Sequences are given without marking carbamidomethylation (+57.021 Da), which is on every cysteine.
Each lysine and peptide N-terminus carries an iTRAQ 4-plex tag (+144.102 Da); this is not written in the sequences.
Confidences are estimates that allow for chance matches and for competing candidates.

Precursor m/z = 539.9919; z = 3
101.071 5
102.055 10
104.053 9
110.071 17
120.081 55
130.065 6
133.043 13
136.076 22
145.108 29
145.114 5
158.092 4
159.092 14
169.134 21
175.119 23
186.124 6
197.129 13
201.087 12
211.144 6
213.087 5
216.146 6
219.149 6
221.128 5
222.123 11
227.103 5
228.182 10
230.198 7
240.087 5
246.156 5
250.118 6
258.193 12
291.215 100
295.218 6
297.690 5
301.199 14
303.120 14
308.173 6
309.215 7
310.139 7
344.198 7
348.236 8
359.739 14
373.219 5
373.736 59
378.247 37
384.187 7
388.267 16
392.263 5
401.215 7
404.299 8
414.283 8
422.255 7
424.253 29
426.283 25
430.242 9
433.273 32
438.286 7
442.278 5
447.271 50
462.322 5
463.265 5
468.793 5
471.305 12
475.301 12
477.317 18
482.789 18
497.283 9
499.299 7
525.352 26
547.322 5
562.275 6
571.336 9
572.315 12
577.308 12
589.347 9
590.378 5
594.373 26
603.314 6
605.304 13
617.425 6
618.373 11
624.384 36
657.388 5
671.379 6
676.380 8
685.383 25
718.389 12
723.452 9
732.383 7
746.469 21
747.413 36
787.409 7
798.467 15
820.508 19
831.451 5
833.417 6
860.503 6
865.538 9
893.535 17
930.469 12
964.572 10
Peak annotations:
m/z 291.215: y1
m/z 378.247: y2
m/z 477.317: y3
m/z 624.384: y4
m/z 723.452: y5
m/z 820.508: y6
m/z 216.146: b1
m/z 426.283: b3
m/z 525.352: b4
m/z 685.383: b5
m/z 798.467: b6
m/z 657.388: a5
m/z 344.198: internal-PVF
m/z 120.081: imm. F
m/z 133.043: imm. C(cam)
m/z 145.108: whole tag
Candidates, best first:
1) APLVCLPVFVSK [0.99]
Modified residues: only the fixed ones
Monoisotopic mass: 1616.9568 Da
Mass error: -1.8 ppm
Explained intensity: 31%
Bond coverage: 10 of 11
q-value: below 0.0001

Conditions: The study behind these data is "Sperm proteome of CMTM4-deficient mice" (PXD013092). Sample source (organism): Mus musculus. Sample details: material: sperm; itraq mix: Cmtm4 knockout and wild type. Proteins were digested with trypsin. MS used: Q Exactive.